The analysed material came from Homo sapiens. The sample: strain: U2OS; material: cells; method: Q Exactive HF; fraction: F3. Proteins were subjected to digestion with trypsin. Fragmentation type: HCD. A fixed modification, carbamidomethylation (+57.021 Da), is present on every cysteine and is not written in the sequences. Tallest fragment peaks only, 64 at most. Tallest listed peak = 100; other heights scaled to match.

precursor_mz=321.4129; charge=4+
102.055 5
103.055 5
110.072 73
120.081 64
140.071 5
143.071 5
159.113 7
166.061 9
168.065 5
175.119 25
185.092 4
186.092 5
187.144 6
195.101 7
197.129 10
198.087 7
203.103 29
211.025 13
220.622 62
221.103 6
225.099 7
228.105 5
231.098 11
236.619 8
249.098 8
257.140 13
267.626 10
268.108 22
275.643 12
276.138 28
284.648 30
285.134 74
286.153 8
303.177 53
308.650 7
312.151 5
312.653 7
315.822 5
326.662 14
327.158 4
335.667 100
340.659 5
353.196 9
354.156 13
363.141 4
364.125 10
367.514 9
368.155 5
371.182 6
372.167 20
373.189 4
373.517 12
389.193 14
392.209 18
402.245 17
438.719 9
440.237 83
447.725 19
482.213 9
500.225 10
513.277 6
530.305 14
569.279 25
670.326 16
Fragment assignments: y5^2 (335.667), y3 (440.237), b2 (285.134), imm H (110.072), imm F (120.081), y3^2 (220.622), y2 (303.177), y9^4 (284.648), internal-TE-CO (203.103), y4-H2O^2 (276.138), y1 (175.119), y4 (569.279), b3 (372.167), y7-NH3^2 (447.725), y6^2 (392.209), y5 (670.326), y5-H2O^2 (326.662), b3-H2O (354.156), a2 (257.140), internal-TE (231.098), b4 (500.225), b4-H2O (482.213), y2-NH3 (286.153), internal-HS (225.099), imm E (102.055), internal-TEH (368.155), b2^2 (143.071), y5-NH3^2 (327.158)
Hits:
1) FHSQLTEHQR | confident, 99%
Molecular formula: C55H83N19O17 | Mass error: +0.8 ppm | Bond coverage: 9 of 9 | Protein: Zinc finger protein 529 (ZNF529, Q6P280) | Position in protein: 321-330 | Observed mass: 1281.622 Da | Order taken from the database: none